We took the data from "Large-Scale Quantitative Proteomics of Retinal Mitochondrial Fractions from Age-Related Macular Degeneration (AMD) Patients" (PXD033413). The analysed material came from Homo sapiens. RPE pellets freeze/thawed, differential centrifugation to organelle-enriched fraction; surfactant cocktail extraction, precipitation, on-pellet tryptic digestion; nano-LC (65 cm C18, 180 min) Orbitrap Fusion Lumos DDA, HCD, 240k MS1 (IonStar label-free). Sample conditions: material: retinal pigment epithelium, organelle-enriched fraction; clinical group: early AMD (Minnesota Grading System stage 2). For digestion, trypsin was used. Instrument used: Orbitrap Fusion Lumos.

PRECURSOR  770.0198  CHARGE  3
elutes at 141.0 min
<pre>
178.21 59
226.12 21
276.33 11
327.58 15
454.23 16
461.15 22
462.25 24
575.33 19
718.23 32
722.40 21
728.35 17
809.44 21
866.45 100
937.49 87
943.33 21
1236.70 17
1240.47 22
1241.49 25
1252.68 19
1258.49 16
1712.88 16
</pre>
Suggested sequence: N(+0.98)GAGC(+57.02)PC(+57.02)PQLDSLAGSFLVMGR
Estimated confidence: 90%
Formula: C96H154N28O32S3 | Calculated monoisotopic mass: 2307.0446 Da | Mass error: -3.0 ppm | Explained intensity: 70% | Bonds covered: 10 of 21 | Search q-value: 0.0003 | Species: Homo sapiens | Measured neutral mass: 2307.038 Da
Peak identities:
- int(PQ), 226.12
- int(PQLD), 454.23
- b5, 461.15
- y4, 462.25
- y5, 575.33
- b7, 718.23
- y6, 722.40
- y7, 809.44
- y8, 866.45
- y9, 937.49
- b9, 943.33
- b12-H2O, 1240.47
- b12, 1258.49